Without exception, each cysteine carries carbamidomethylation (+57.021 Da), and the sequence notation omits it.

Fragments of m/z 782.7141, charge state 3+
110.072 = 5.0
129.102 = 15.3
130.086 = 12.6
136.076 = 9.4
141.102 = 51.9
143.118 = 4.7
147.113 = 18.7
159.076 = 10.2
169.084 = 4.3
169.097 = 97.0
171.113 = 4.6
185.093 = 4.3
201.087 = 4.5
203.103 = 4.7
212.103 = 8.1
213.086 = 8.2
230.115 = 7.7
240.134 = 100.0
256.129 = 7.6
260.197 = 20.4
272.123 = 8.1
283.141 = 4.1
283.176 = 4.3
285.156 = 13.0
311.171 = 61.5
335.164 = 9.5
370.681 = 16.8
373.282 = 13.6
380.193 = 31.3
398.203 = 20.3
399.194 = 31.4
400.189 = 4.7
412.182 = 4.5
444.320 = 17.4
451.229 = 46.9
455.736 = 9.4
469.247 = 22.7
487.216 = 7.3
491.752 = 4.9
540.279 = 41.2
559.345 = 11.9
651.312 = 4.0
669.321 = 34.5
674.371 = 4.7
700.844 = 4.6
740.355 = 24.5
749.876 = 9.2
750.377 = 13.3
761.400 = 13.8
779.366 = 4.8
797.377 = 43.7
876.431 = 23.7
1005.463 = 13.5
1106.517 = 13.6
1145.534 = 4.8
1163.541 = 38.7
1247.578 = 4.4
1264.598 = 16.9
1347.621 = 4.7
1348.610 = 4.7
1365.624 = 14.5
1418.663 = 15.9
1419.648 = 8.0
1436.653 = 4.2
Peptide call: (+26)-AAAASAAEAGIATTGTEDSDDALLK (confidence 0.90)
Monoisotopic mass: 2345.1234 Da | Cleavages seen: 21 of 24
Fragment annotation: 129.10 (y1-H2O) | 130.09 (y1-NH3) | 141.10 (a2) | 143.12 (int. GI-CO) | 147.11 (y1) | 159.08 (int. AS) | 169.10 (b2) | 171.11 (int. GI) | 185.09 (int. TT-H2O) | 201.09 (int. AE) | 203.10 (int. TT) | 212.10 (int. AAS-H2O) | 230.12 (int. AAS) | 240.13 (b3) | 260.20 (y2) | 272.12 (int. AAE) | 283.18 (a4) | 311.17 (b4) | 373.28 (y3) | 380.19 (b5-H2O) | 398.20 (b5) | 444.32 (y4) | 451.23 (b6-H2O) | 540.28 (b7) | 559.35 (y5) | 651.31 (b8-H2O) | 669.32 (b8) | 674.37 (y6) | 740.36 (b9) | 761.40 (y7) | 779.37 (b10-H2O) | 797.38 (b10) | 876.43 (y8) | 1005.46 (y9) | 1106.52 (y10) | 1145.53 (y11-H2O) | 1163.54 (y11) | 1264.60 (y12) | 1347.62 (y13-H2O) | 1348.61 (y13-NH3) | 1365.62 (y13) | 1418.66 (y14-H2O) | 1419.65 (y14-NH3)

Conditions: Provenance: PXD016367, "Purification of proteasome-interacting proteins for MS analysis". Organism of origin: Homo sapiens. Sample conditions: strain: HCT116; material: cells; genotype: PSMD6-EGFP-3xFLAG knock-in (homozygous); treatment: formaldehyde cross-linking 0.2%; extract: anti-FLAG pull-down, FLAG peptide elution. Cleaved with trypsin. MS instrument: Q Exactive | fragmentation: HCD.